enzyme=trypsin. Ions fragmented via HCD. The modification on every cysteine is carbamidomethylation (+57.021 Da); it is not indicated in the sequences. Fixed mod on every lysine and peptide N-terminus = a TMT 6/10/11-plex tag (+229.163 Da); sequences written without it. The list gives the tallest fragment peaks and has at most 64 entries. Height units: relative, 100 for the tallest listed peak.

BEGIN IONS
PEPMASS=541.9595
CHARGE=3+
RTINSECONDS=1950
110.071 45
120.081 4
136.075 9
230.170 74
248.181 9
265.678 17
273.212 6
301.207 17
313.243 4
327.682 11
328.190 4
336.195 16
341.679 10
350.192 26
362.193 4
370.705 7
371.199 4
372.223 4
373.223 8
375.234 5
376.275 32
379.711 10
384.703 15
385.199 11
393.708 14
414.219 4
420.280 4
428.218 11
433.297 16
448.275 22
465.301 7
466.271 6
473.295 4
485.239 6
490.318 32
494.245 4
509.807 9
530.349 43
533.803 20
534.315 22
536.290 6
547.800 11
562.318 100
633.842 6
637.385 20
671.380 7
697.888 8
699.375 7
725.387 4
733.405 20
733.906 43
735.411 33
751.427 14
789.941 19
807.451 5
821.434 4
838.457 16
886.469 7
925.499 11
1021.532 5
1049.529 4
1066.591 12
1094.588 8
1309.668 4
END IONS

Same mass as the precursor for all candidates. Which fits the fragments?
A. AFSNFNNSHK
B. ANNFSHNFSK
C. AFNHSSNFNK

Answer: C

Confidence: 0.99
Ion assignments: 110.071: imm(H); 120.081: imm(F); 230.170: cleaved tag; 273.212: a1; 301.207: b1; 341.679: b4-NH3++; 350.192: b4++; 376.275: y1; 384.703: b5-H2O++; 385.199: b5-NH3++; 393.708: b5++; 420.280: a2; 428.218: b6-H2O++; 448.275: b2; 473.295: y2-NH3; 485.239: b7-H2O++; 490.318: y2; 494.245: b7++; 562.318: b3; 637.385: y3; 671.380: a4; 699.375: b4; 751.427: y4; 821.434: y5-NH3; 838.457: y5; 925.499: y6